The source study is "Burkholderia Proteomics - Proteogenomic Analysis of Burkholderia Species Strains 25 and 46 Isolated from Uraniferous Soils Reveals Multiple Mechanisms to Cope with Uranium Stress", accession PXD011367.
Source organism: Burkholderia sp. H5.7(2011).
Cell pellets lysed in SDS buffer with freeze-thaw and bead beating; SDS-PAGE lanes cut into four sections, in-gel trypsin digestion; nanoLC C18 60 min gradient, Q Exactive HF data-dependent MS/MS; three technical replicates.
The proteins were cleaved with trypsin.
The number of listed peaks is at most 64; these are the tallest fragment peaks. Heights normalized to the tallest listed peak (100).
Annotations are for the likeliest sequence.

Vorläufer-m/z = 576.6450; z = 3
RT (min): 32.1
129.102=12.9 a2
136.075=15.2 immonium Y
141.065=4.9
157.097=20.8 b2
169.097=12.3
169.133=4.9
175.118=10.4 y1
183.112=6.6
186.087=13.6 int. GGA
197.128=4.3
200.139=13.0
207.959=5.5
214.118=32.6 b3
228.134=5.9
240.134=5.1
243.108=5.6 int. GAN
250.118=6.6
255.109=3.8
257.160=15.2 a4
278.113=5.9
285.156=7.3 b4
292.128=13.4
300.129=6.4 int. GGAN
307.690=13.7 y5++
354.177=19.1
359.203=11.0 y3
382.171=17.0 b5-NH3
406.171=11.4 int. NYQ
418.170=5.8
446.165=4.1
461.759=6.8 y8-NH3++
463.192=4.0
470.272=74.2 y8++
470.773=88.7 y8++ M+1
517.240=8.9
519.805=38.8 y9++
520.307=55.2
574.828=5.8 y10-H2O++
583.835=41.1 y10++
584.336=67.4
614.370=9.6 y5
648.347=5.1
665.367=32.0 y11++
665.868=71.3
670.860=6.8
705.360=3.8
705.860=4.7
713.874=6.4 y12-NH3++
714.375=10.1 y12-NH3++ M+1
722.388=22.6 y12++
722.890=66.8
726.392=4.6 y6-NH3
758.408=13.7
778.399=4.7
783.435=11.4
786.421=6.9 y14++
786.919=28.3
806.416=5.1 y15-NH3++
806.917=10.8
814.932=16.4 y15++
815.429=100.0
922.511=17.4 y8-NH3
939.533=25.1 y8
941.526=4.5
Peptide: VGGANYQVPVEVRPSR - 0.99
Modifications: none | Formula: C75H122N24O23 | Monoisotopic mass: 1726.9115 Da | Explained intensity: 51% | Observed mass: 1726.913 Da | Stretches of unproven order: P9-E11, V12-R13, P14-S15